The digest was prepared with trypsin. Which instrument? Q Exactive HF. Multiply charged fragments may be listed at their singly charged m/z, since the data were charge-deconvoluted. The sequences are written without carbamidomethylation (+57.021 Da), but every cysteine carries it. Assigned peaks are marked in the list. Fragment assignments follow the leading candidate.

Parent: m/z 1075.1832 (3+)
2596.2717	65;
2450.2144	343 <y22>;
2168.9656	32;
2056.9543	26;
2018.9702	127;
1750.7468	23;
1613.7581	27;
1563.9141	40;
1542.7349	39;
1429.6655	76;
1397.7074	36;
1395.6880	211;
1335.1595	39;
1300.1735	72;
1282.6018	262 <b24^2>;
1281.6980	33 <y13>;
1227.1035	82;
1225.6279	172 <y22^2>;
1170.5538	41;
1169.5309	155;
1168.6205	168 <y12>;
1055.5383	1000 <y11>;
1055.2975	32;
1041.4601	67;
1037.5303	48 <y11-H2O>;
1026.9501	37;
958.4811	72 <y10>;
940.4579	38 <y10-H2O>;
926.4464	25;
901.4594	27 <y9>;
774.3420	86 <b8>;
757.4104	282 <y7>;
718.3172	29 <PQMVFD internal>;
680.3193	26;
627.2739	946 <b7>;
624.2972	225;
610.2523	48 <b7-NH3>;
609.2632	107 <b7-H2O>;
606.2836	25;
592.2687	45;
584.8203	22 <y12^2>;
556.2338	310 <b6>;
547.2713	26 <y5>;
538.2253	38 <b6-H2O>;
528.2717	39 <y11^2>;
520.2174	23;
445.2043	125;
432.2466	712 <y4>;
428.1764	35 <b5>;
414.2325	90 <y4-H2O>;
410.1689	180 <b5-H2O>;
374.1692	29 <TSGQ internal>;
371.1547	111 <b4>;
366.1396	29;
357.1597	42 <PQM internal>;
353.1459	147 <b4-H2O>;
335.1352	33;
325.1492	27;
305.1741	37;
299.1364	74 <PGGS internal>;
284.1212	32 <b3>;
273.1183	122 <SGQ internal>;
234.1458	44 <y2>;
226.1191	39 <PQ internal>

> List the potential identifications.
[Gln->pyro-Glu]-QATSGQAFPQMVFDHWQILPGGSPLDPTSK
Estimated probability: 90%
Lower-ranked matches: none close